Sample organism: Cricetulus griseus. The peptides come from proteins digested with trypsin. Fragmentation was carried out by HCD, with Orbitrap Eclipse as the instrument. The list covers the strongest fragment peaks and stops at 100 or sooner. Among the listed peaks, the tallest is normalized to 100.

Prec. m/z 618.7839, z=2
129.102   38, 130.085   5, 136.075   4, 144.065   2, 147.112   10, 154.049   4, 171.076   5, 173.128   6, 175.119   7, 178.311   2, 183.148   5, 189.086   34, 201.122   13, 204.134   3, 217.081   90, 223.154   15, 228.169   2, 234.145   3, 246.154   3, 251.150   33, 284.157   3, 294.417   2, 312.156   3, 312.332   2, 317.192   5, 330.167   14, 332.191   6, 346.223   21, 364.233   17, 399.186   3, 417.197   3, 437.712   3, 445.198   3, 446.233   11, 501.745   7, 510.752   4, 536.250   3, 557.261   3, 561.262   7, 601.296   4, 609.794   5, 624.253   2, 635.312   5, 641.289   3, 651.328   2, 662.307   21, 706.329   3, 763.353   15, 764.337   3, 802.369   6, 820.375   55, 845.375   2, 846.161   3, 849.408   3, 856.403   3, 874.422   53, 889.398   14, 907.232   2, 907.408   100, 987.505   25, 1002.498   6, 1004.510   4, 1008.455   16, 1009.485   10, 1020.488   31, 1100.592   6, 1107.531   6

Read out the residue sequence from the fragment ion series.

Precursor m/z 618.7839 at 2+ works out to 1235.553 Da neutral mass.

The y ions, taken from the C-terminus, build up from water plus a proton (19.018):
y1 175.119: +156.101 = R
y2 246.154: +71.035 = A
y3 317.192: +71.038 = A
y4 446.233: +129.041 = E
y5 561.262: +115.029 = D
y6 662.307: +101.045 = T
y7 763.353: +101.046 = T
y8 820.375: +57.022 = G
y9 907.408: +87.033 = S
y10 1020.488: +113.080 = L/I
From the last y ion up to MH+: 216.07 = perhaps D + T, or E + S (order unknown)

b series, read from the N-terminus, starting from a proton (1.007):
b2 217.081: +216.074 = perhaps D + T, or E + S (order unknown)
b3 330.167: +113.086 = L/I
b4 417.197: +87.030 = S

These singly charged ions give only part of the sequence: <gap 216.074>LSGTTDEAAR. L stands for leucine or isoleucine, which have the same mass.

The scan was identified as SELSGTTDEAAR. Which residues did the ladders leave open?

SE weighs 216.075, for the gap of 216.074.
The whole peptide comes to 1235.563 Da, against 1235.553 measured.

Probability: 0.99
Fragment assignments: 907.408: y9; 217.081: b2; 820.375: y8; 189.086: a2; 1020.488: y10; 662.307: y6; 763.353: y7; 330.167: b3; 889.398: y9-18; 201.122: internal-LS; 446.233: y4; 175.119: y1; 561.262: y5; 501.745: y10-18(2+); 802.369: y8-18; 173.128: internal-LS-28; 317.192: y3; 510.752: y10(2+); 246.154: y2; 399.186: b4-18; 417.197: b4; 312.156: b3-18; 445.198: y9-18(2+); 557.261: b6-18
Probably co-isolated: HLIPAANTGESK (2+, m/z 619.33): 147.112: y1; 234.145: y2; 251.150: b2; 364.233: b3; 874.422: y9; 987.505: y10; 1004.510: b10; 1100.592: y11